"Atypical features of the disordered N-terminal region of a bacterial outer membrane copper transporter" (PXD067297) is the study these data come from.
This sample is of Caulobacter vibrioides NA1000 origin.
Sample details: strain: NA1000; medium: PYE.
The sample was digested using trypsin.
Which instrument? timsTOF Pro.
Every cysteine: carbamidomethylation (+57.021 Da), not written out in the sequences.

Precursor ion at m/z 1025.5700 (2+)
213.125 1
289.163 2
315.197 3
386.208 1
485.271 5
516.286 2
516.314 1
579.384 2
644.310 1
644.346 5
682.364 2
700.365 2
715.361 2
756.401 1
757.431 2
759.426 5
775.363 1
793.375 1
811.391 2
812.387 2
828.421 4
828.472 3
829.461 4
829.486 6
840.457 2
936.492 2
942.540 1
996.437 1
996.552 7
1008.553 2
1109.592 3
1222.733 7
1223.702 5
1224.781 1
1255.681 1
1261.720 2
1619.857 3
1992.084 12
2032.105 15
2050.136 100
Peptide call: ALSVNTNQPALIALQNLNR, near certain, 99%
Calculated mass: 2049.1331 Da
Matched intensity: 63%
Peak assignments:
* 289.16 = y_2
* 516.29 = y_4
* 644.35 = y_5
* 757.43 = y_6
* 828.47 = y_7
* 1222.73 = y_11
* 840.46 = y_15(2+)
* 485.27 = b_5
* 700.37 = b_7
* 828.42 = b_8
* 1109.59 = b_11
* 682.36 = b_7-18
* 811.39 = b_8-17
* 2050.14 = p
* 812.39 = b_8-17 isotope